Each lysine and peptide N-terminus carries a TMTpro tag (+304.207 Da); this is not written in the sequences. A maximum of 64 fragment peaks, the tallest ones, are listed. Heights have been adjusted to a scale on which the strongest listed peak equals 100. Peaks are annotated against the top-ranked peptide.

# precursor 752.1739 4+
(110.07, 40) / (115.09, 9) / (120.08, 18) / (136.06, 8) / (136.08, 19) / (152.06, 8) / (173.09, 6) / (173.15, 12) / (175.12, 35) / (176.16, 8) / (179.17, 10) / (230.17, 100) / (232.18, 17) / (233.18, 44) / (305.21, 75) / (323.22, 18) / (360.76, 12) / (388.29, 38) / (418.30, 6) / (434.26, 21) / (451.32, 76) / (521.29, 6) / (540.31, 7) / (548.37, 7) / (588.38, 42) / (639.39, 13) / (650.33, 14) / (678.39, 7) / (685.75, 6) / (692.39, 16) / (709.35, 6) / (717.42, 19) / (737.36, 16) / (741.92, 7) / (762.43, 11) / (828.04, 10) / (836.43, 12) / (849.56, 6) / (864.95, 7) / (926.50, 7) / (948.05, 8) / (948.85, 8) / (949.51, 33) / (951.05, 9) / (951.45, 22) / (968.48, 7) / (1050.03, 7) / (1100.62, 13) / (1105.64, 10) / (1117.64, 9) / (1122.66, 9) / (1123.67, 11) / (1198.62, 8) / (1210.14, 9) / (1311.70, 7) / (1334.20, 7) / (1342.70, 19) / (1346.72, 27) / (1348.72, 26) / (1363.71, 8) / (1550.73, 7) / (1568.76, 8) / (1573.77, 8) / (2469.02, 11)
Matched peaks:
- 110.07: H immonium
- 305.21: whole tag
- 434.26: b(1)
- 451.32: y(1)
- 521.29: b(2)
- 588.38: y(2)
- 639.39: y(5) 2+
- 650.33: b(3)
- 685.75: y(9) 3+
- 692.39: b(7) 2+
- 717.42: y(3)
- 737.36: b(4)
- 741.92: b(8) 2+
- 762.43: y(7) 2+
- 836.43: b(5)
- 864.95: b(10) 2+
- 951.45: b(6)
Candidate sequences:
1. ESESVDKVMDQKEHK (0.99)
Modifications: only the fixed ones
Calculated monoisotopic mass: 3004.6646 Da
Precursor error: +0.6 ppm
Cleavages seen: 12 of 14
Taxon: Homo sapiens
Order not shown by the fragments: M9-D10, Q11-K12

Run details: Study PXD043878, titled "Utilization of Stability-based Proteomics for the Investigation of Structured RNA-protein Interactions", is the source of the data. Sampled organism(s): Homo sapiens. Sample conditions: strain: LNCaP; material: nuclear lysate. Proteins were cut into peptides with trypsin. Note that the data were acquired on Orbitrap Exploris 480 with HCD fragmentation.